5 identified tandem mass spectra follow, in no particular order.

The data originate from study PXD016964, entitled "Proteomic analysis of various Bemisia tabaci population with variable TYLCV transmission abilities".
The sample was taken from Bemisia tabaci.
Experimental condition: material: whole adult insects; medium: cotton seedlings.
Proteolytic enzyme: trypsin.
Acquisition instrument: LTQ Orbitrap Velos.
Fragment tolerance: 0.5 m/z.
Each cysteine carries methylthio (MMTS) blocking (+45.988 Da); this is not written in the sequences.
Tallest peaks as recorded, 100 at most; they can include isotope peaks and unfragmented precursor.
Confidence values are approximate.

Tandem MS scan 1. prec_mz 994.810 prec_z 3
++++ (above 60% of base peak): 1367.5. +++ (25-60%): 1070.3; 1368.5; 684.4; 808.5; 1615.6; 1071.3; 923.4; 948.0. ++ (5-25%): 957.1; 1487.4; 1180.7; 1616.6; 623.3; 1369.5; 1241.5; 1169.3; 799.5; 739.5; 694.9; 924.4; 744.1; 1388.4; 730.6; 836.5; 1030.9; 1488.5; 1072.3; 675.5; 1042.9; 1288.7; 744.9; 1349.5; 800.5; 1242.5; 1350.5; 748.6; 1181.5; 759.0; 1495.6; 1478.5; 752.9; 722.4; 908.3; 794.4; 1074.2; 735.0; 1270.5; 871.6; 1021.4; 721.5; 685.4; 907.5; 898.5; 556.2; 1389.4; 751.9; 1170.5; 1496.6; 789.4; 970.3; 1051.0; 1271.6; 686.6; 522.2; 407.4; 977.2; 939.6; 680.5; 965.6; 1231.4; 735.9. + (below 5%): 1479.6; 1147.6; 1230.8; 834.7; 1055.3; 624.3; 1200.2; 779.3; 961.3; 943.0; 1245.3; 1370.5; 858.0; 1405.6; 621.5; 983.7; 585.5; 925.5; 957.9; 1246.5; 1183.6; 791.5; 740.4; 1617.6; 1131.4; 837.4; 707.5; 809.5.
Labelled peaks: 522.2 -> y4, 623.3 -> y5 +T, 722.4 -> y6 +V, 836.5 -> y7 +N, 923.4 -> y8 +S, 1070.3 -> y9 +F, 1169.3 -> y10 +V, 1270.5 -> y11 +T, 1367.5 -> y12 +P, 684.4 -> y12++, 1495.6 -> y13 +Q, 1200.2 -> y21++, 1241.5 -> b13, 1388.4 -> b14 +F, 694.9 -> b14++, 1487.4 -> b15 +V, 744.1 -> b15++, 1615.6 -> b16 +Q, 808.5 -> b16++, 907.5 -> b18++ +PT, 1030.9 -> b20++ +VF, 1180.7 -> b23++ +SNV, 1288.7 -> b25++ +TD, 1349.5 -> y12-H2O, 1478.5 -> y13-NH3, 799.5 -> b16-H2O++, 948.0 -> b19-H2O++, 957.1 -> b19++ or y27+++, 624.3 -> y5 iso1, 837.4 -> y7 iso1, 924.4 -> y8 iso1, 1071.3 -> y9 iso1, 1170.5 -> y10 iso1, 1242.5 -> b13 iso1, 1271.6 -> y11 iso1, 1350.5 -> y12-H2O iso1, 1368.5 -> y12 iso1, 1389.4 -> b14 iso1, 1479.6 -> y13-NH3 iso1, 1488.5 -> b15 iso1, 1496.6 -> y13 iso1, 1616.6 -> b16 iso1
Peptide call: LEAGGGVHGNEGYFVQPTVFSNVTDTMR (firm)
Chemical formula: C130H196N36O43S
Theoretical neutral mass: 2981.3978 Da
Intensity explained: 68%
Cleavages seen: 14 of 27

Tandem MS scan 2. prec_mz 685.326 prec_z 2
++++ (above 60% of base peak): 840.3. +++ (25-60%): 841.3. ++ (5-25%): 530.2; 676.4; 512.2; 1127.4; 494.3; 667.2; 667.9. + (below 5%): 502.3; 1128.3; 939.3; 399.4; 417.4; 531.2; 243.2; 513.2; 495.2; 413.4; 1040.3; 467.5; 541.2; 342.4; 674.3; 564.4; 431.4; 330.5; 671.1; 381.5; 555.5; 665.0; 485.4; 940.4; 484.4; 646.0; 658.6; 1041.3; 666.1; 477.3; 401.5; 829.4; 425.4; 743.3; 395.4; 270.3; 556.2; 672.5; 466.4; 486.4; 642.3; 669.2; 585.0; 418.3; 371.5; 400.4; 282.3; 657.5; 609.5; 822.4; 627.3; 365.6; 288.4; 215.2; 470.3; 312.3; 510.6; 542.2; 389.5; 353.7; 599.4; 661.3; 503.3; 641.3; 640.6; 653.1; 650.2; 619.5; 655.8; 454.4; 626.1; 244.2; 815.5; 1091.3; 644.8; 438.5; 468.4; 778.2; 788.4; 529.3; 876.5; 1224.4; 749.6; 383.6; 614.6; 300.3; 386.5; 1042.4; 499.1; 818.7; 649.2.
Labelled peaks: 840.3 -> y8, 939.3 -> y9 +V, 1127.4 -> y11 +ST, 243.2 -> b2 +IE, 530.2 -> b5 +STV, 512.2 -> b5-H2O, 502.3 -> a5, 676.4 -> p-H2O++, 531.2 -> b5 iso1, 841.3 -> y8 iso1, 940.4 -> y9 iso1, 1128.3 -> y11 iso1
Peptide call: IESTVPSDSGSYK (good)
Chemical formula: C58H92N14O24
Theoretical neutral mass: 1368.6409 Da
Intensity explained: 70%
Cleavages seen: 3 of 12

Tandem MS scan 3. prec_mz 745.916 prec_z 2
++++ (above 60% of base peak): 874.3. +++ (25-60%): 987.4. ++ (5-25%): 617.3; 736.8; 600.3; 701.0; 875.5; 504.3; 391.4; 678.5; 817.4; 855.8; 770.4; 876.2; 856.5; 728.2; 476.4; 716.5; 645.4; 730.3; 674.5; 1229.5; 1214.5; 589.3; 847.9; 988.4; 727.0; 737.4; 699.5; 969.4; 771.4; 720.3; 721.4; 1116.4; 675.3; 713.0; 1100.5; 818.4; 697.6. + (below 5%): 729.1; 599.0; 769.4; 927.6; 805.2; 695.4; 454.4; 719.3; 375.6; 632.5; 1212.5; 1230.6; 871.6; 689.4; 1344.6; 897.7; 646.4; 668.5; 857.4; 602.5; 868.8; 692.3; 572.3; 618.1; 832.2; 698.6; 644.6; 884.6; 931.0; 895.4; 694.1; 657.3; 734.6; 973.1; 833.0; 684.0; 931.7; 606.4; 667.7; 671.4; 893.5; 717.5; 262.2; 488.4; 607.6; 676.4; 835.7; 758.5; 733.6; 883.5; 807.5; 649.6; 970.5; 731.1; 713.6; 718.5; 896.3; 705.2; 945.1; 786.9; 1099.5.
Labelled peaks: 262.2 -> y2 +DK, 488.4 -> y4 +LI, 602.5 -> y5 +N, 716.5 -> y6 +N, 817.4 -> y7 +T, 874.3 -> y8 +G, 987.4 -> y9 +L, 1100.5 -> y10 +I, 1214.5 -> y11 +N, 391.4 -> b3 +LYN, 504.3 -> b4 +I, 617.3 -> b5 +L, 674.5 -> b6 +G, 1344.6 -> b12, 856.5 -> y8-H2O, 969.4 -> y9-H2O, 600.3 -> b5-NH3, 657.3 -> b6-NH3, 1099.5 -> b10-NH3, 476.4 -> a4, 589.3 -> a5, 736.8 -> p-H2O++, 717.5 -> y6 iso1, 818.4 -> y7 iso1, 875.5 -> y8 iso1, 988.4 -> y9 iso1
Peptide call: LYNILGTNNLIDK (firm)
Chemical formula: C67H111N17O21
Theoretical neutral mass: 1489.8140 Da
Intensity explained: 51%
Cleavages seen: 10 of 12

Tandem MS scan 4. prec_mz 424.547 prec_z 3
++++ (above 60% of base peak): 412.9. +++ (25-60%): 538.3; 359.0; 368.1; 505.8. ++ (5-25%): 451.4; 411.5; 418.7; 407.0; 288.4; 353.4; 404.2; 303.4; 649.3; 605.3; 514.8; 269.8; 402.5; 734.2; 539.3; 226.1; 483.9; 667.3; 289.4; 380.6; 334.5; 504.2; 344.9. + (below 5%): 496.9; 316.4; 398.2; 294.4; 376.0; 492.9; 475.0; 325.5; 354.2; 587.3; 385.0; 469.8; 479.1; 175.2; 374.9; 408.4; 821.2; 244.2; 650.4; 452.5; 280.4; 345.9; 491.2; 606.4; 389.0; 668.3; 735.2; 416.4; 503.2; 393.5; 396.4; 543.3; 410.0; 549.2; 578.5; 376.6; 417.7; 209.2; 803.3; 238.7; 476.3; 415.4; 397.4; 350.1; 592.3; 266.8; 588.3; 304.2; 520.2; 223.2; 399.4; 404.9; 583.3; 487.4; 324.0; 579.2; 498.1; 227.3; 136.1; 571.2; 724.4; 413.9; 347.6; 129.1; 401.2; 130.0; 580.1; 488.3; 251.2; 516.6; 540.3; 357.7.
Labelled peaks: 175.2 -> y1 +R, 288.4 -> y2 +L, 451.4 -> y3 +Y, 538.3 -> y4 +S, 269.8 -> y4++, 667.3 -> y5 +E, 385.0 -> y6++ +T, 514.8 -> y8++ +PY, 244.2 -> b2 +DK, 504.2 -> b4 +PY, 605.3 -> b5 +T, 303.4 -> b5++, 734.2 -> b6 +E, 368.1 -> b6++, 821.2 -> b7 +S, 411.5 -> b7++, 492.9 -> b8++ +Y, 649.3 -> y5-H2O, 505.8 -> y8-H2O++, 587.3 -> b5-H2O, 402.5 -> b7-H2O++, 359.0 -> b6-H2O++ or b6-NH3++, 418.7 -> p-H2O+++, 452.5 -> y3 iso1, 539.3 -> y4 iso1, 588.3 -> b5-H2O iso1, 606.4 -> b5 iso1, 650.4 -> y5-H2O iso1, 668.3 -> y5 iso1, 735.2 -> b6 iso1
Peptide call: DKPYTESYLR (firm)
Chemical formula: C57H86N14O19
Theoretical neutral mass: 1270.6194 Da
Intensity explained: 53%
Cleavages seen: 7 of 9

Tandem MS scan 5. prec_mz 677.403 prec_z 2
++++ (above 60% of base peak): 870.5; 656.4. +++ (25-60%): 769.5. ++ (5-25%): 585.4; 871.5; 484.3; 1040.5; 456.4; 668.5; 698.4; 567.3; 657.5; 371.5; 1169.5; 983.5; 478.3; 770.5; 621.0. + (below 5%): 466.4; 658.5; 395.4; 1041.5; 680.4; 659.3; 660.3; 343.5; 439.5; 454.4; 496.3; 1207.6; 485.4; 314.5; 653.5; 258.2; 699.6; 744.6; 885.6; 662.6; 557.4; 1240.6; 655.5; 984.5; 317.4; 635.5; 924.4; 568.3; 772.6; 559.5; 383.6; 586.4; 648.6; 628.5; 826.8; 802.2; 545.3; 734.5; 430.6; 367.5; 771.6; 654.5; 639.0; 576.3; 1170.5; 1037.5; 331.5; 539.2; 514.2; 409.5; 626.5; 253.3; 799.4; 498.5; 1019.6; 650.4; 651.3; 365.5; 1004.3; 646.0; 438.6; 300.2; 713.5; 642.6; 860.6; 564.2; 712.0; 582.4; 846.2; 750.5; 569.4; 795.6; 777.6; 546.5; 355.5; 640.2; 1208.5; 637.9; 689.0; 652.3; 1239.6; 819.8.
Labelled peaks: 656.4 -> y6, 769.5 -> y7 +L, 870.5 -> y8 +T, 983.5 -> y9 +I, 1040.5 -> y10 +G, 1169.5 -> y11 +E, 621.0 -> y12++ +A, 484.3 -> b5, 698.4 -> b7 +TL, 1207.6 -> b12, 466.4 -> b5-H2O, 567.3 -> b6-H2O, 680.4 -> b7-H2O, 456.4 -> a5, 585.4 -> b6 or y11++, 668.5 -> p-H2O++, 485.4 -> b5 iso1, 568.3 -> b6-H2O iso1, 657.5 -> y6 iso1, 699.6 -> b7 iso1, 770.5 -> y7 iso1, 871.5 -> y8 iso1, 984.5 -> y9 iso1, 1041.5 -> y10 iso1, 1170.5 -> y11 iso1, 1208.5 -> b12 iso1
Peptide call: IAEGITLPELGLK (firm)
Chemical formula: C62H108N14O19
Theoretical neutral mass: 1352.7915 Da
Intensity explained: 77%
Cleavages seen: 8 of 12